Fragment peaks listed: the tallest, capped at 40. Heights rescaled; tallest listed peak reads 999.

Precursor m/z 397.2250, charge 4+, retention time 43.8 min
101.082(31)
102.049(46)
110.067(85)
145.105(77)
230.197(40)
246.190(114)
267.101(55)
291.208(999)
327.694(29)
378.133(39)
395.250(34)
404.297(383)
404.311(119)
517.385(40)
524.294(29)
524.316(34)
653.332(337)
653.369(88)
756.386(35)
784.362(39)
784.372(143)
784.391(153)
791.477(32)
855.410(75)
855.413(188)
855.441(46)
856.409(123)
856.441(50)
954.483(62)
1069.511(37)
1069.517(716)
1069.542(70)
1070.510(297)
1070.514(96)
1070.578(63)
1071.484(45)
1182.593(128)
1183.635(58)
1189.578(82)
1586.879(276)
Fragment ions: 404.297 y2 | 517.385 y3 | 395.250 b2 | 524.294 b3 | 653.332 b4 | 784.372 b5 | 855.413 b6 | 954.483 b7 | 1069.511 b8 | 1182.593 b9 | 230.197 a1 | 756.386 a5 | 856.409 b6 M+1
Best match: [+144.1021]-IHEEMAVDLIK[+144.1021] (near certain, 99%)
Mods: an iTRAQ 4-plex tag on the N-terminus and an iTRAQ 4-plex tag on K11 | Monoisotopic mass: 1584.8789 Da | Organism: Arabidopsis thaliana | Neutral mass: 1584.871 Da

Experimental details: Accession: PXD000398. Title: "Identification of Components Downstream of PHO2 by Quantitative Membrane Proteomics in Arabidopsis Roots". The sample was taken from Arabidopsis thaliana. The study searched for proteins downstream of the ubiquitin-conjugating enzyme PHO2 in Arabidopsis roots. It used iTRAQ-labelled quantitative membrane proteomics, comparing wild type and the pho2 mutant under two phosphate growth conditions, with SCX-fractionated replicate sets. Conditions of this sample: material: root; fraction: SCX fraction 48. The peptides result from digestion with trypsin. Which instrument? TripleTOF 5600.